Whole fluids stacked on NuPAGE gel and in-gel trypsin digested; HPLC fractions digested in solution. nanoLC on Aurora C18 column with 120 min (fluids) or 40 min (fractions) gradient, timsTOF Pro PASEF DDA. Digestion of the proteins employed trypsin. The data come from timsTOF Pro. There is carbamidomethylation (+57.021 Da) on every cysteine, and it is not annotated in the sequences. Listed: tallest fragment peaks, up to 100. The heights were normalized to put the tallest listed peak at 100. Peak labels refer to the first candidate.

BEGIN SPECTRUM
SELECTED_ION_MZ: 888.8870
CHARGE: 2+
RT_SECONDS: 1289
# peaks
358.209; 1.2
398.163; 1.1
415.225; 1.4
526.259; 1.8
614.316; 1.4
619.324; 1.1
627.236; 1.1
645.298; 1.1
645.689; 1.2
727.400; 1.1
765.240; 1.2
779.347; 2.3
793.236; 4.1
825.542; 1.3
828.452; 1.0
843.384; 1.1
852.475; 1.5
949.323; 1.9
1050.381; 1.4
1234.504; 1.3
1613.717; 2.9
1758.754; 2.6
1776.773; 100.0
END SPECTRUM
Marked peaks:
358.209	y3 +PNK
415.225	y4 +G
614.316	y6 +AQ
727.400	y7 +I
828.452	y8 +T
1613.717	y15
793.236	b6
949.323	b8 +GV
1050.381	b9 +T
1234.504	b11 +IA
526.259	y5-NH3
765.240	a6
1776.773	parent
Best match: YGCCHDGVTIAQGPNK (90%)
Mods: only the fixed ones
Calculated mass: 1775.7719 Da
Error: -7.0 ppm
Intensity explained: 89%